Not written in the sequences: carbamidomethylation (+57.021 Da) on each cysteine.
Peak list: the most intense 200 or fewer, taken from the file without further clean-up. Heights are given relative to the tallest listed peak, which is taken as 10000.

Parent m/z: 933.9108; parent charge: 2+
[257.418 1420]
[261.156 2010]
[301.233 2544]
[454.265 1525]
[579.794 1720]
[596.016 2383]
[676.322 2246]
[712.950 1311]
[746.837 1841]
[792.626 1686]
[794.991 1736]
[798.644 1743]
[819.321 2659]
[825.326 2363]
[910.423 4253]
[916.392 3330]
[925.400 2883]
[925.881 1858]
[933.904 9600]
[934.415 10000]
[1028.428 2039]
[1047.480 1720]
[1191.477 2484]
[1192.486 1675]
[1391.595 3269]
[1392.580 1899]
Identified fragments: 261.156 [y2], 676.322 [y6], 746.837 [y13^2], 910.423 [y8], 925.400 [prec-NH3^2], 933.904 [prec^2], 1028.428 [b10], 1047.480 [y9], 1191.477 [b11], 1192.486 [b11 iso1]
Top candidate: GTSETTENHAYAENTNK - 90%
Matched intensity: 43% | Cleavages seen: 6 of 16 | From protein: Outer membrane protein (PBR_0732, D8DT53) | Protein positions: 508-524 | Taxon: Segatella baroniae | Neutral mass: 1865.807 Da | Order taken from the database: G1-E4, T5-N8, A12-T15, N16-K17

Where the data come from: Source organism: Segatella baroniae B14. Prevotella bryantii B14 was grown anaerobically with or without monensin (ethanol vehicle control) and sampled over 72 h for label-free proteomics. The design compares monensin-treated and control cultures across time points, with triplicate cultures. The sample: strain: B14; material: cells; medium: M2-B. For digestion, trypsin was used. Acquisition details: instrument Q Exactive HF, fragmentation HCD.